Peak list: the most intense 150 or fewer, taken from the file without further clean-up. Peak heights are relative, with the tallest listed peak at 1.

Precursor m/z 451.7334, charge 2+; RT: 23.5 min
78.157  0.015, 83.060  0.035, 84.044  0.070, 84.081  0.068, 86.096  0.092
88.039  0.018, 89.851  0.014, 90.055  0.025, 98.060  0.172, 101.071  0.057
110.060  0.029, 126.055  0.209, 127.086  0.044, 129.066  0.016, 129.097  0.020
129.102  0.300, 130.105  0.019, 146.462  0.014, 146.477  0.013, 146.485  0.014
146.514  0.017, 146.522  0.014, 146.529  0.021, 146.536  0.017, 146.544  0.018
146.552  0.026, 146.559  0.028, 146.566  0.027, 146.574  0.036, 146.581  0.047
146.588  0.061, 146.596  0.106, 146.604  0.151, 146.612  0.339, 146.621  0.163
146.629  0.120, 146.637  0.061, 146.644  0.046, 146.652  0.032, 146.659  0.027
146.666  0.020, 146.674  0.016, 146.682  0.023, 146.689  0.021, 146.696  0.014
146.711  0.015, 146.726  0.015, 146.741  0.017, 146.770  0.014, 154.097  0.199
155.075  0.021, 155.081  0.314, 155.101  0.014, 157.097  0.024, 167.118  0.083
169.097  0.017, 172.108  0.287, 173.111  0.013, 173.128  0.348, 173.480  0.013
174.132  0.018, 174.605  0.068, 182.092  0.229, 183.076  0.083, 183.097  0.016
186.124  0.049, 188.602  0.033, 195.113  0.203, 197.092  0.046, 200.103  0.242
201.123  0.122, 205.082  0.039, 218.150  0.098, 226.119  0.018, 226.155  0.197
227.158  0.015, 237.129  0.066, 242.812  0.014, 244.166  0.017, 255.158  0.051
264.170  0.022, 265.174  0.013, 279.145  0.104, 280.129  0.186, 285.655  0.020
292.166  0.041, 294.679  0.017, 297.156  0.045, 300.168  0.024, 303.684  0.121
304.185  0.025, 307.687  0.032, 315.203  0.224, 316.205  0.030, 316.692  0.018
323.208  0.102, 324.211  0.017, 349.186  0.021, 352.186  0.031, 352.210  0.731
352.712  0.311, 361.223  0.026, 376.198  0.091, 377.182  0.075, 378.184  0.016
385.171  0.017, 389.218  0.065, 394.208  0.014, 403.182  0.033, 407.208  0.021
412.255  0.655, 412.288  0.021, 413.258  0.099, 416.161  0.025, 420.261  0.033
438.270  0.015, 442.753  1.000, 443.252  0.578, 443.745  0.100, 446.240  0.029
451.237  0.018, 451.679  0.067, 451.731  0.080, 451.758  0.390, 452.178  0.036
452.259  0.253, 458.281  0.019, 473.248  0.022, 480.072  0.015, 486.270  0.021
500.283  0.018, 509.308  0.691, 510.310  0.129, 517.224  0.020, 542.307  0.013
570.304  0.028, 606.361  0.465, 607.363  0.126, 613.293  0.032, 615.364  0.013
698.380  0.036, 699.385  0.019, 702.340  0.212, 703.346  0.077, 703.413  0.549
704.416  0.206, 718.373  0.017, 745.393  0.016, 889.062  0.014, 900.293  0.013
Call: SLGKNPTDA, probable, 90%
Mods: none
Formula: C37H63N11O15
Theoretical neutral mass: 901.4505 Da
Error: +1.9 ppm
Bond coverage: 5 of 8
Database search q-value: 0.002
Protein's organism: Homo sapiens
Order not fixed by the main ion series: S1-L2, G3-K4, P6-T7
Annotation: 90.055 y1 | 205.082 y2 | 403.182 y4 | 517.224 y5 | 702.340 y7 | 201.123 b2 | 500.283 b5 | 698.380 b7 | 407.208 b8^2 | 385.171 y4-H2O | 173.128 a2 | 451.731 precursor^2 | 84.081 immonium K-NH3 | 86.096 immonium L/I | 88.039 immonium D | 174.132 a2 M+1 | 699.385 b7 M+1 | 703.346 y7 M+1

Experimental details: Sampled organism(s): Homo sapiens. The sample: run type: fraction series; strain: SK-N-MC expressing HLA-A*02:01; material: cells; health: Ewing sarcoma; treatment: interferon gamma; dose: 100 IU/mL; time: 24 h; extract: HLA class I peptides (bb7.2 immunoprecipitation); fraction: 8. Data were acquired on peptides that had not been treated with a protease. Spectra were recorded on Orbitrap Fusion using HCD fragmentation.